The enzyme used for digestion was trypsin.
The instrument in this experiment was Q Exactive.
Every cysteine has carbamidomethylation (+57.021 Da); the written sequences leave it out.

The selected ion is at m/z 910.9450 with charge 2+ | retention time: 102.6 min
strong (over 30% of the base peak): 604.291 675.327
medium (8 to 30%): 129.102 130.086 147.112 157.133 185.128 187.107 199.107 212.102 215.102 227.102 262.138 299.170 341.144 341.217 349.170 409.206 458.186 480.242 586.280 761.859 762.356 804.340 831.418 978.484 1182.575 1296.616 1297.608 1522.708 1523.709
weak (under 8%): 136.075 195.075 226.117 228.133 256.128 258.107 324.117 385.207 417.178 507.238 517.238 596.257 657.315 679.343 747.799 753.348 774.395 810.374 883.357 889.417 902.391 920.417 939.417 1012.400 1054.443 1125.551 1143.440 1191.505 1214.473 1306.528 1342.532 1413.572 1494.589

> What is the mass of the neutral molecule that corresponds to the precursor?
Using (m/z − 1.00728) × 2, the mass is 1819.875 Da.

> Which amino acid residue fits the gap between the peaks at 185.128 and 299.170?
Here the gap is 114.042, a match for asparagine (N) with its residue mass of 114.043.

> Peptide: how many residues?
Number of residues: 18.

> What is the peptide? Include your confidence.
AINPENGFFGVAPGTSDK - 99%

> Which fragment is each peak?
129.102 y_1-H2O+ | 130.086 y_1-NH3+ | 147.112 y_1+ | 157.133 a_2+ | 185.128 b_2+ | 199.107 internal-PE-CO | 212.102 internal-NP | 226.117 internal-APG | 227.102 internal-PE | 228.133 internal-IN | 256.128 internal-PGT | 262.138 y_2+ | 299.170 b_3+ | 341.144 internal-NPE | 349.170 y_3+ | 458.186 internal-PGTSD | 507.238 y_5+ | 586.280 y_6-H2O+ | 604.291 y_6+ | 657.315 y_7-H2O+ | 675.327 y_7+ | 753.348 y_15-NH3++ | 761.859 y_15++ | 762.356 y_15++ M+1 | 774.395 y_8+ | 810.374 y_16-NH3++ | 831.418 y_9+ | 978.484 y_10+ | 1125.551 y_11+ | 1182.575 y_12+ | 1296.616 y_13+ | 1297.608 b_13-NH3+ | 1522.708 y_15+ | 1523.709 y_15+ M+1

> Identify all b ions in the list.
b2 and b3.

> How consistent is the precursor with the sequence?
The error is +0.8 ppm, given a calculated m/z of 910.9443.

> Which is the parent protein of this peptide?
phosphoenolpyruvate carboxykinase (GTP) (LOC115570473, A0A671VR66), residues 339 to 356 (other genes whose proteins hold it: 1).